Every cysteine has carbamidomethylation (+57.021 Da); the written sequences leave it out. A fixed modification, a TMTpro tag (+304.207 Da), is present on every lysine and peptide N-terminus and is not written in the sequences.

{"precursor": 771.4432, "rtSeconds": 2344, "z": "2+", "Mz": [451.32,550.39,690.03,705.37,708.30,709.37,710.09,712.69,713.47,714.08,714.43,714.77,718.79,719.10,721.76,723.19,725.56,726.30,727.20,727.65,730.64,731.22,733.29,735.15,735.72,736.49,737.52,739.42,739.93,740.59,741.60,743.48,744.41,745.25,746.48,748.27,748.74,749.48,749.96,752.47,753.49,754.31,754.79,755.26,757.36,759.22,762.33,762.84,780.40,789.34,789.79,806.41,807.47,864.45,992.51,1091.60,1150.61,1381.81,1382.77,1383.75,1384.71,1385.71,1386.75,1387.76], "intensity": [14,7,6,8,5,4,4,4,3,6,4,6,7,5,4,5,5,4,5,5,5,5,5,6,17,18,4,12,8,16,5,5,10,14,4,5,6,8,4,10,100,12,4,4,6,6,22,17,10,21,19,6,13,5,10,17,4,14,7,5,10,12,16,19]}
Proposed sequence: SSQEQQVK [secure]
Mods: only the fixed ones
Mass error: +0.8 ppm
Explained intensity: 17%
Backbone bonds with an ion: 5 of 7
Neutral mass: 1540.872 Da
Order not shown by the fragments: S2-E4
Explained peaks:
mz,ion
451.32,y1 or a2
550.39,y2
736.49,b4
737.52,b4 isotope
762.33,precursor-H2O++
806.41,y4
864.45,b5
992.51,b6
1091.60,b7
1150.61,y7

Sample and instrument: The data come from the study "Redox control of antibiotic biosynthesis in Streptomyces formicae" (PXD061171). Sample organism: Streptomyces formicae. Experimental condition: material: whole-cell biomass; medium: SFM agar; time: 5 days growth. The digesting enzyme was trypsin. MS/MS on Orbitrap Eclipse, fragmentation by CID. Low-resolution MS/MS; allow 0.5 m/z on fragment masses.